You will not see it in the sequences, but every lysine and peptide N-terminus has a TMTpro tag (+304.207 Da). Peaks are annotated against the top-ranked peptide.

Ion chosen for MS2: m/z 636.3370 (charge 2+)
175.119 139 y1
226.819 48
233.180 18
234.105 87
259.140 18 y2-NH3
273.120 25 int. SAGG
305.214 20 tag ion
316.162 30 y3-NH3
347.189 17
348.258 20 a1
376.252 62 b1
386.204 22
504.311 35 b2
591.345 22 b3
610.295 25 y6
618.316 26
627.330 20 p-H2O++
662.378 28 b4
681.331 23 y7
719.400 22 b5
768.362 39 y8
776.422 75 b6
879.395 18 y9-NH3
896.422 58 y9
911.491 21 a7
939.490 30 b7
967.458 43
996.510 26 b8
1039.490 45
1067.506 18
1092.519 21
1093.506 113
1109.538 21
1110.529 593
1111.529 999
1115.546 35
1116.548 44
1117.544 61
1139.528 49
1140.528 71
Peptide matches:
1. AQSAGGYGTR, probability 99%
Calculated monoisotopic mass: 1270.6591 Da
Bond coverage: 9 of 9
Source protein: Hypothetical abductin-like protein (Bd0416, Q6MQP4)
Location: 267-276
Measured neutral mass: 1270.659 Da

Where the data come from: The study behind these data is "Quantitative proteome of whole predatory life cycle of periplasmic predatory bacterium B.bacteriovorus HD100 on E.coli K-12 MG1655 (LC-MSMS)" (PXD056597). The sample was obtained from Bdellovibrio bacteriovorus HD100. Protein digestion was performed with trypsin. The data come from Orbitrap Fusion Lumos.